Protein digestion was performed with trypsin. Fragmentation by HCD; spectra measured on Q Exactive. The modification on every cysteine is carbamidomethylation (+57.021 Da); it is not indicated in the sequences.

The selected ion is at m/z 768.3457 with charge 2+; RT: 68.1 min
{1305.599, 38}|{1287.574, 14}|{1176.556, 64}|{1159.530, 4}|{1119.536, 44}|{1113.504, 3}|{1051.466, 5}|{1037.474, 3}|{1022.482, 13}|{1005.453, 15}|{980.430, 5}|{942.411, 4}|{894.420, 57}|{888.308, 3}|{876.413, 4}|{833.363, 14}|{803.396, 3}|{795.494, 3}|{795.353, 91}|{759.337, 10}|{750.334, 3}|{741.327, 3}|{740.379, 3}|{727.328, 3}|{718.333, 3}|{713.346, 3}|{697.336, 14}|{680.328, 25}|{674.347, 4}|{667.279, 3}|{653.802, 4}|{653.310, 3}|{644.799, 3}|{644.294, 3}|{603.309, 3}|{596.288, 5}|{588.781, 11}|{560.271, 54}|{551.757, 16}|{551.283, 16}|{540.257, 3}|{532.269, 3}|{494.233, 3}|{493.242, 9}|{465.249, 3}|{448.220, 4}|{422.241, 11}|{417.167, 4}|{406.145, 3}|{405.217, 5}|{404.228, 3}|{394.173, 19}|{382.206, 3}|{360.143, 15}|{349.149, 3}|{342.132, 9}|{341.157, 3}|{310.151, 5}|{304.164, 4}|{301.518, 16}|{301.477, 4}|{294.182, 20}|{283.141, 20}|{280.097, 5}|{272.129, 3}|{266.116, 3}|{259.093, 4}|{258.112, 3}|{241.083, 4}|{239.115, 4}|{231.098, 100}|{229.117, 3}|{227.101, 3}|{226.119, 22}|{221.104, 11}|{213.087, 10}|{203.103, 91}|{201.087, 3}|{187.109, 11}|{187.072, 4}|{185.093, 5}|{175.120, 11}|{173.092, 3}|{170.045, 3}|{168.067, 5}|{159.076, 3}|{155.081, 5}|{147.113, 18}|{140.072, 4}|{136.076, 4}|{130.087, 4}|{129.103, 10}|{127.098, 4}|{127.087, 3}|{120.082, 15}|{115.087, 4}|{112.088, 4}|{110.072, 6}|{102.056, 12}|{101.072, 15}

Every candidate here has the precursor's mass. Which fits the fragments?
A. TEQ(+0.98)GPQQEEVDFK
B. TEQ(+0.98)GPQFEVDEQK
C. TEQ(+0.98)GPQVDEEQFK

Answer: C

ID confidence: 99%
Matched peaks:
231.098	b2
795.353	y6
203.103	a2
1176.556	y10
894.420	y7
560.271	y9^2
1119.536	y9
1305.599	y11
680.328	y5
226.119	int. PQ
294.182	y2
283.141	int. GPQ
147.113	y1
551.283	y4
551.757	y9-NH3^2
120.082	F immonium
360.143	b3
101.072	Q immonium
1005.453	y8-NH3
1022.482	y8
102.056	E immonium
588.781	y10^2
422.241	y3
129.103	y1-H2O
759.337	parent-H2O^2
213.087	b2-H2O
342.132	b3-H2O
155.081	int. GP
405.217	y3-NH3
187.072	int. Q(+0.98)G
259.093	int. EQ(+0.98)
130.087	y1-NH3
241.083	int. EQ(+0.98)-H2O
1159.530	y10-NH3
417.167	b4
876.413	y7-H2O
644.799	y11-H2O^2 13C
382.206	int. GPQV
644.294	y11-H2O^2
404.228	y3-H2O
159.076	int. Q(+0.98)G-CO
127.087	int. GP-CO